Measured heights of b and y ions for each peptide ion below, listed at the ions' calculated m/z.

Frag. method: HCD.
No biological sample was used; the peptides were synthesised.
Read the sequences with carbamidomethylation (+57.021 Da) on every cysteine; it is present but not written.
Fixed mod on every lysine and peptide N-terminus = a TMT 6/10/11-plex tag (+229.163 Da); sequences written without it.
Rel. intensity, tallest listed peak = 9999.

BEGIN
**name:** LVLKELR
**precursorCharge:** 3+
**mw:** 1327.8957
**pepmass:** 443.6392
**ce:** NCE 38
Peak m/z | Rel. Int. | ion
---: | ---: | ---:
175.119 | 5000 | y1
288.203 | 8598 | y2
343.254 | 1999 | b1
387.755 | 200 | y4^2+
417.246 | 200 | y3
442.323 | 2600 | b2
444.297 | 2900 | y5^2+
456.836 | 4399 | b4^2+
493.832 | 1500 | y6^2+
521.357 | 9999 | b5^2+
555.407 | 900 | b3
577.899 | 1700 | b6^2+
774.503 | 100 | y4
887.588 | 500 | y5
END

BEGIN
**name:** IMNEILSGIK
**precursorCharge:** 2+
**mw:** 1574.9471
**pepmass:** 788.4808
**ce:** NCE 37
Peak m/z | Rel. Int. | ion
---: | ---: | ---:
343.254 | 7900 | b1
376.276 | 8197 | y1
430.294 | 200 | y6^2+
474.295 | 3701 | b2
489.360 | 1600 | y2
546.381 | 4499 | y3
588.338 | 2900 | b3
633.413 | 7597 | y4
717.380 | 9999 | b4
746.497 | 6401 | y5
830.464 | 6899 | b5
859.581 | 3000 | y6
943.548 | 4199 | b6
988.624 | 1600 | y7
1030.580 | 2199 | b7
1087.602 | 2199 | b8
1102.667 | 2300 | y8
1200.686 | 1700 | b9
1233.707 | 3899 | y9
END

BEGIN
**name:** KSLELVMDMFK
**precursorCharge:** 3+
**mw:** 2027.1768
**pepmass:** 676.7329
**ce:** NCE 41
Peak m/z | Rel. Int. | ion
---: | ---: | ---:
294.218 | 400 | b1^2+
337.734 | 1000 | b2^2+
376.276 | 2600 | y1
394.276 | 1200 | b3^2+
458.797 | 9999 | b4^2+
515.339 | 4399 | b5^2+
523.344 | 2199 | y2
564.873 | 1500 | b6^2+
587.428 | 500 | b1
630.393 | 400 | b7^2+
654.385 | 2400 | y3
674.460 | 300 | b2
687.907 | 2600 | b8^2+
769.412 | 1800 | y4
787.544 | 300 | b3
900.452 | 1800 | y5
916.587 | 1800 | b4
999.520 | 600 | y6
1029.671 | 800 | b5
1112.604 | 300 | y7
1128.739 | 300 | b6
1241.647 | 200 | y8
1374.807 | 400 | b8
END

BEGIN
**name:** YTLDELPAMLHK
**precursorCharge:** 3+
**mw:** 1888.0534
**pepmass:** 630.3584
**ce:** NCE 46
Peak m/z | Rel. Int. | ion
---: | ---: | ---:
257.171 | 3000 | y2^2+
313.713 | 300 | y3^2+
376.276 | 7900 | y1
379.233 | 100 | y4^2+
393.234 | 2400 | b1
414.752 | 100 | y5^2+
494.281 | 2900 | b2
513.335 | 5400 | y2
607.365 | 1700 | b3
626.419 | 1400 | y3
722.392 | 9999 | b4
757.459 | 500 | y4
828.496 | 400 | y5
851.435 | 6601 | b5
925.549 | 300 | y6
964.519 | 1899 | b6
1061.572 | 200 | b7
1132.609 | 200 | b8
END

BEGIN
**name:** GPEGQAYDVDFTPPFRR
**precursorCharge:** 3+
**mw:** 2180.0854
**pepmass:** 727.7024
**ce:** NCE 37
Peak m/z | Rel. Int. | ion
---: | ---: | ---:
166.114 | 100 | y2^2+
175.119 | 7597 | y1
287.192 | 2900 | b1
288.174 | 1600 | y4^2+
331.220 | 500 | y2
336.701 | 9999 | y5^2+
384.244 | 200 | b2
387.224 | 1500 | y6^2+
460.759 | 7597 | y7^2+
478.288 | 300 | y3
513.287 | 6699 | b3
518.272 | 700 | y8^2+
567.806 | 6699 | y9^2+
570.308 | 3501 | b4
575.341 | 2300 | y4
625.320 | 400 | y10^2+
672.394 | 5800 | y5
698.367 | 8798 | b5
706.852 | 300 | y11^2+
769.404 | 8598 | b6
773.442 | 900 | y6
834.910 | 900 | y14^2+
920.510 | 1300 | y7
932.468 | 1600 | b7
947.958 | 600 | y16^2+
1003.994 | 1000 | b16^2+
1035.537 | 500 | y8
1047.495 | 6801 | b8
1134.605 | 400 | y9
1146.563 | 500 | b9
1249.632 | 200 | y10
1261.590 | 2600 | b10
END